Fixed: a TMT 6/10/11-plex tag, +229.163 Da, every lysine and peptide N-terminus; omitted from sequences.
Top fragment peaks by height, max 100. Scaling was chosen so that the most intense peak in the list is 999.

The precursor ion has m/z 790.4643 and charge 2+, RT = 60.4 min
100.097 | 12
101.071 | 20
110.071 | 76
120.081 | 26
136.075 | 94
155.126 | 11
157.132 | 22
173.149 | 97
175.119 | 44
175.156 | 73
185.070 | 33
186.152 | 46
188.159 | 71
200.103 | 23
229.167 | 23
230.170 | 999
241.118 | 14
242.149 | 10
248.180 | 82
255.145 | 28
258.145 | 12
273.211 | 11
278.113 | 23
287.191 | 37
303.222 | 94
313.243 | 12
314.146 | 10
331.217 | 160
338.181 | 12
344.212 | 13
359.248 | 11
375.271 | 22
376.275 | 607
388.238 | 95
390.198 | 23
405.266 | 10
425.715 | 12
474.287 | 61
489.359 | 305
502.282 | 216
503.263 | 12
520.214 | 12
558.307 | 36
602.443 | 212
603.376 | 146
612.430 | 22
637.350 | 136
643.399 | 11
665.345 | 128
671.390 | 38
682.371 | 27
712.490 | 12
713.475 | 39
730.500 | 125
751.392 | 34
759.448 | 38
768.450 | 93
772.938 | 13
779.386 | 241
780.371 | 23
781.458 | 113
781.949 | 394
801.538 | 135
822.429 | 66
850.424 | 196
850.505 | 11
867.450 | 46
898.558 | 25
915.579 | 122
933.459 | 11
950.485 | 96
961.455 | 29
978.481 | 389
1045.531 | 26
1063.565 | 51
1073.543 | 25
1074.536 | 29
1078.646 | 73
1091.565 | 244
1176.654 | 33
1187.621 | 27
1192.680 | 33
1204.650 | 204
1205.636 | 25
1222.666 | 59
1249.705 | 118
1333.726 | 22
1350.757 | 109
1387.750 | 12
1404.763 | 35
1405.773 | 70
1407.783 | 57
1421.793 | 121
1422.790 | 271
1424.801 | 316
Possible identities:
  TGNYNAQLLK [99%]
PTMs: only the fixed ones | Chemical formula: C65[13C]8H120N16[15N]2O20 | Monoisotopic mass: 1578.9135 Da | Mass error: +0.3 ppm | Cleavages seen: 9 of 9 | Species: Plasmodium falciparum | Cleavage: one end was not made by the enzyme | Stretches of unproven order: none
Peak annotations: 101.071 -> immonium Q, 136.075 -> immonium Y, 200.103 -> internal AQ, 230.170 -> tag ion, 242.149 -> internal QL, 278.113 -> internal NY, 303.222 -> a1, 314.146 -> internal NAQ, 331.217 -> b1, 359.248 -> y1-NH3, 376.275 -> y1, 388.238 -> b2, 474.287 -> a3, 489.359 -> y2, 502.282 -> b3, 602.443 -> y3, 637.350 -> a4, 665.345 -> b4, 712.490 -> y4-H2O, 713.475 -> y4-NH3, 730.500 -> y4, 751.392 -> a5, 779.386 -> b5, 781.458 -> prec-H2O++, 781.949 -> prec-NH3++, 801.538 -> y5, 822.429 -> a6, 850.424 -> b6, 898.558 -> y6-NH3, 915.579 -> y6, 950.485 -> a7, 961.455 -> b7-NH3, 978.481 -> b7, 1063.565 -> a8, 1074.536 -> b8-NH3, 1078.646 -> y7, 1091.565 -> b8, 1176.654 -> a9, 1187.621 -> b9-NH3, 1192.680 -> y8, 1204.650 -> b9, 1249.705 -> y9

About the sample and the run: Sample origin: Plasmodium falciparum. Recorded for this sample: material: schizont-infected erythrocytes; genotype: PfAIP-2xFKBP-GFP with mCherry-FRB-BirA* ligase; extract: streptavidin enrichment of biotinylated proteins; method: TMT labelling, nanoLC-MS/MS Q Exactive Plus, positive DDA; mixed samples: rapalog-treated and untreated. Proteolysis: trypsin.